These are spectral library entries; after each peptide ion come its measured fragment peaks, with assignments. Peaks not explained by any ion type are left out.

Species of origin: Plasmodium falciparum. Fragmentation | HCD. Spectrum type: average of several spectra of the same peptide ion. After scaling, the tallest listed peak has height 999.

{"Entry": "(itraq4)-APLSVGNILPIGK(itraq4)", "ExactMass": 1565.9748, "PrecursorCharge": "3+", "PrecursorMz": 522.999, "mz": [145.109,172.072,183.150,188.151,211.145,216.147,279.691,291.216,348.237,426.285,454.274,461.322,485.323,495.306,513.317,540.365,558.375,568.311,594.375,612.386,669.408,671.462,755.456,783.451,896.536], "int": [138,80,228,48,74,75,211,357,856,159,40,280,36,210,199,39,999,91,134,89,209,69,69,633,119], "annotation": ["whole tag","internal-GN","internal-PL-CO","a1","internal-PL","b1","y4^2+","y1","y2","b3","internal-PLSVG","y3","a4","b4-H2O","b4","y4-H2O","y4","internal-PLSVGN","b5-H2O","b5","b6","y5","a7","b7","b8"]}
Assignment confidence: 0.99